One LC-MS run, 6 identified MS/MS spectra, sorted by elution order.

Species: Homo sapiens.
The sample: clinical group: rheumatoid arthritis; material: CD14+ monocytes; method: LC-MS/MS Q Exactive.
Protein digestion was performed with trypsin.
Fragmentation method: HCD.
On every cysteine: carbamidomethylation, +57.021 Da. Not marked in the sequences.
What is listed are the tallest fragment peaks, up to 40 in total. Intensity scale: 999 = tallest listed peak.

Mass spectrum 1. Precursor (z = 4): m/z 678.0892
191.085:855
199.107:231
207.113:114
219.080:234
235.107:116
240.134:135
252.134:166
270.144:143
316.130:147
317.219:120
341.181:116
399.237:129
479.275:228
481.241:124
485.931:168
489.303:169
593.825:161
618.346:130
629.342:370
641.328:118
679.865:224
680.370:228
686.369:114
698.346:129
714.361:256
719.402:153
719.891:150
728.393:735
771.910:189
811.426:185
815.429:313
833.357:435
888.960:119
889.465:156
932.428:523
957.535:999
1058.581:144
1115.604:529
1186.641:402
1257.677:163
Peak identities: [(317.22, "y3"), (489.30, "y5"), (618.35, "y6"), (957.54, "y9"), (479.28, "y9²⁺"), (1058.58, "y10"), (1115.60, "y11"), (1186.64, "y12"), (593.83, "y12²⁺"), (1257.68, "y13"), (629.34, "y13²⁺"), (679.87, "y14²⁺"), (728.39, "y15²⁺"), (485.93, "y15³⁺"), (771.91, "y16²⁺"), (815.43, "y17²⁺"), (888.96, "y18²⁺"), (219.08, "b2"), (833.36, "b7"), (932.43, "b8"), (191.09, "a2"), (199.11, "int PT"), (207.11, "int FS-CO"), (235.11, "int FS"), (252.13, "int PTA-H2O"), (270.14, "int PTA"), (316.13, "int WE"), (341.18, "int PTAA"), (399.24, "int KGNV"), (641.33, "int PNKETA"), (680.37, "y14²⁺ M+1"), (889.47, "y18²⁺ M+1")]
Candidate: SMWEKGNVFSSPTAAGTPNKETAGLK isolated at M+1
P(correct): 90%
Molecular formula: C118H186N32O39S; Intensity explained: 88%; Taxon: Homo sapiens; Order not shown by the fragments: S1-M2, W3-N7, P18-K20, T22-A23, G24-K26

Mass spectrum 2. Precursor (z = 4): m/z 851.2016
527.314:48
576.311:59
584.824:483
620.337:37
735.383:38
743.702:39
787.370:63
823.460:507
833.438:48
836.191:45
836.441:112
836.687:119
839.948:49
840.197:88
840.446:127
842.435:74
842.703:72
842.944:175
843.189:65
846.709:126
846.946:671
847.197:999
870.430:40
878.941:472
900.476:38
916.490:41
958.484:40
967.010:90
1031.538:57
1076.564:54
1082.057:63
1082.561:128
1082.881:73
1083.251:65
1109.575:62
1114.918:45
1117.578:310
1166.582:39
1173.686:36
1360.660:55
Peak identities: [(1173.69, "y10"), (823.46, "y14²⁺"), (916.49, "y16²⁺"), (967.01, "y17²⁺"), (1031.54, "y18²⁺"), (1082.06, "y19²⁺"), (1117.58, "y20²⁺"), (1360.66, "y24²⁺"), (1082.56, "y28³⁺"), (527.31, "b8²⁺"), (584.82, "b9²⁺"), (620.34, "b10²⁺"), (735.38, "b12²⁺"), (878.94, "b15²⁺"), (743.70, "b19³⁺"), (1076.56, "b28³⁺"), (958.48, "y17-NH3²⁺"), (1166.58, "y21-NH3²⁺"), (576.31, "b9-NH3²⁺"), (870.43, "b15-NH3²⁺"), (846.71, "parent-H2O⁴⁺"), (846.95, "parent-NH3⁴⁺"), (847.20, "parent-NH3⁴⁺ M+1")]
Candidate: RKLQRELEDATETADAMNREVSSLKNKLR
P(correct): 90%
Molecular formula: C140H245N47O49S; Intensity explained: 77%; Taxon: Homo sapiens; Order not shown by the fragments: K2-R5, E6-E8, A14-D15, A16-R19, E20-L28

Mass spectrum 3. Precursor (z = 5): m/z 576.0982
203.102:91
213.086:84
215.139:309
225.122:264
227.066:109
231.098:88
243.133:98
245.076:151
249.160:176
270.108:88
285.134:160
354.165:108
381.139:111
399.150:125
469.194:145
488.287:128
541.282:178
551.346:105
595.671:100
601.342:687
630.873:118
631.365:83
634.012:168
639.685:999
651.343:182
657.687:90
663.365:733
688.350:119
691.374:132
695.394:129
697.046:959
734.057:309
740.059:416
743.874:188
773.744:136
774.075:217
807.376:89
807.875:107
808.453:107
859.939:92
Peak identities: [(551.35, "y9²⁺"), (601.34, "y15³⁺"), (639.69, "y16³⁺"), (663.37, "y17³⁺"), (697.05, "y18³⁺"), (740.06, "y19³⁺"), (773.74, "y20³⁺"), (243.13, "b2"), (225.12, "b2-H2O"), (354.17, "b3-H2O"), (469.19, "b4-H2O"), (215.14, "a2"), (203.10, "int TE-CO"), (213.09, "int TE-H2O"), (227.07, "int ED-H2O"), (231.10, "int TE"), (245.08, "int ED"), (774.08, "y20³⁺ M+1")]
Candidate: ELEDATETADAMNREVSSLKNKLRR
P(correct): 90%
Molecular formula: C117H202N38O44S; Intensity explained: 66%; Taxon: Homo sapiens; Order not shown by the fragments: E1-L2, E3-A5, A11-V16, S17-R25

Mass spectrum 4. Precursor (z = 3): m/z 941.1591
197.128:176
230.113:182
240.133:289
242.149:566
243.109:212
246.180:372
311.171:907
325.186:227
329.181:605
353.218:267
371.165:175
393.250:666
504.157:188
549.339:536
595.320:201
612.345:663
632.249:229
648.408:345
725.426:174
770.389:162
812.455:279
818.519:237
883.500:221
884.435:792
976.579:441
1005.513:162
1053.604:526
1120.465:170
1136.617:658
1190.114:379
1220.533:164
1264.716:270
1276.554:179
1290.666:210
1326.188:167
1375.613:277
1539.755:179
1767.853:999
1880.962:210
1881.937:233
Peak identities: [(246.18, "y2"), (393.25, "y3"), (197.13, "y3²⁺"), (549.34, "y5"), (648.41, "y6"), (818.52, "y8"), (976.58, "y10"), (1136.62, "y11"), (1264.72, "y12"), (1539.76, "y14"), (770.39, "y14²⁺"), (1767.85, "y16"), (884.44, "y16²⁺"), (1880.96, "y17"), (1190.11, "y22²⁺"), (242.15, "b3"), (329.18, "b4"), (1053.60, "b11"), (311.17, "b4-H2O"), (595.32, "b7-H2O"), (230.11, "int AAS"), (243.11, "int GNA"), (371.17, "int GNAQ"), (504.16, "int PMCD"), (632.25, "int PMCDK")]
Candidate: VAASIGNAQKLPMCDKCGTGIVGVFVK isolated at M+1
P(correct): 90%
Molecular formula: C122H206N34O36S3; Intensity explained: 74%; Taxon: Homo sapiens; Order not shown by the fragments: V1-A3, G6-K10, P12-M13, C14-D15, G18-T19, G20-I21, G23-V24, V26-K27

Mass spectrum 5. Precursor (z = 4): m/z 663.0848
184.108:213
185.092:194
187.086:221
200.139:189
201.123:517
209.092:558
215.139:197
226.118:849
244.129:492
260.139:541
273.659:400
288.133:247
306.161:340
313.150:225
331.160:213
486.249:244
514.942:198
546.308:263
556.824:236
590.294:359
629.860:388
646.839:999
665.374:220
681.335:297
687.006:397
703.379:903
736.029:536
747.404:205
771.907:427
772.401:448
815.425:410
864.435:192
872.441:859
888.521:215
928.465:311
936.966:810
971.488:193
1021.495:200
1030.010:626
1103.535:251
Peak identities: [(546.31, "y4"), (273.66, "y4²⁺"), (590.29, "y10²⁺"), (646.84, "y11²⁺"), (703.38, "y12²⁺"), (771.91, "y13²⁺"), (514.94, "y13³⁺"), (815.43, "y14²⁺"), (872.44, "y15²⁺"), (936.97, "y16²⁺"), (1030.01, "y17²⁺"), (687.01, "y17³⁺"), (1103.54, "y18²⁺"), (736.03, "y18³⁺"), (244.13, "b2"), (331.16, "b3"), (928.47, "y16-NH3²⁺"), (1021.50, "y17-NH3²⁺"), (226.12, "b2-H2O"), (313.15, "b3-H2O"), (201.12, "int SL")]
Candidate: DKSLFWENSHLLVNSFADNTRR
P(correct): 99%
Molecular formula: C117H177N35O36; Intensity explained: 66%; Taxon: Homo sapiens; Order not shown by the fragments: D1-K2, V13-D18, N19-R22

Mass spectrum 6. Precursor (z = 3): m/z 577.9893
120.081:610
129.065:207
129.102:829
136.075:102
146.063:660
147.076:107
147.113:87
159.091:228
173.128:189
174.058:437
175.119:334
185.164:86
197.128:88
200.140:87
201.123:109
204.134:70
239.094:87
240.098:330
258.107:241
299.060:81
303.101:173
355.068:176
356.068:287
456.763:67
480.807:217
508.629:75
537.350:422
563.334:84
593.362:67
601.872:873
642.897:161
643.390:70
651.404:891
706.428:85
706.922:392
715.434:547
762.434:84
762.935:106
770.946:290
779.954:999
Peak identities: [(175.12, "y1"), (563.33, "y4"), (480.81, "y7²⁺"), (537.35, "y8²⁺"), (601.87, "y9²⁺"), (651.40, "y10²⁺"), (715.43, "y11²⁺"), (779.95, "y12²⁺"), (174.06, "b1"), (303.10, "b2"), (593.36, "y9-NH3²⁺"), (642.90, "y10-NH3²⁺"), (706.43, "y11-H2O²⁺"), (706.92, "y11-NH3²⁺"), (770.95, "y12-H2O²⁺"), (146.06, "a1"), (240.10, "int EQ-H2O"), (258.11, "int EQ"), (120.08, "immonium F")]
Candidate: (+42.01)-MEQVEILRKFIQR
P(correct): 99%
Molecular formula: C77H130N22O21S; Intensity explained: 71%; Taxon: Homo sapiens; Order not shown by the fragments: L7-K9, F10-Q12